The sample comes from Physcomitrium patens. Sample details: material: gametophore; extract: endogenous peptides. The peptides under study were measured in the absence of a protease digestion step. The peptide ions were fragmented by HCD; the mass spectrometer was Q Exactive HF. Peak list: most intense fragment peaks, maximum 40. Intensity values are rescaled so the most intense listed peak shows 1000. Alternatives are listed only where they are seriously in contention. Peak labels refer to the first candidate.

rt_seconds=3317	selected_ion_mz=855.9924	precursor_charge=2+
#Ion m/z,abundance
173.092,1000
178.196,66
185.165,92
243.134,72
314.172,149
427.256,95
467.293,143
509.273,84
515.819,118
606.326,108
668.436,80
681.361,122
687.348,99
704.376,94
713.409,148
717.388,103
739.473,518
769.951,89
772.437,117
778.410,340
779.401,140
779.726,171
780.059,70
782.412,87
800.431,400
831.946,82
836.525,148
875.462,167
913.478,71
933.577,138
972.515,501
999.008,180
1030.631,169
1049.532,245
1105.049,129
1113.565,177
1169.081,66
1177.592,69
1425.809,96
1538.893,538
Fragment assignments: 173.092 -> y2, 243.134 -> b2, 314.172 -> b3, 427.256 -> b4, 467.293 -> b9++, 509.273 -> internal PPSGGL, 515.819 -> b10++, 668.436 -> b6, 681.361 -> y8, 713.409 -> b15++, 739.473 -> b7, 769.951 -> b16++, 778.410 -> y9, 836.525 -> b8, 875.462 -> y10, 933.577 -> b9, 972.515 -> y11, 1030.631 -> b10, 1425.809 -> b15, 1538.893 -> b16
Candidate: LEAIKLAPPPPPSGGLPG
Confidence: 99%
Chemical formula: C80H131N19O22
Explained intensity: 65%
Bonds covered: 10 of 17
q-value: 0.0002
Protein's organism: Physcomitrium patens
Neutral mass: 1709.970 Da
Residues the ladder does not order: L1-E2, K5-L6, P11-G15, P17-G18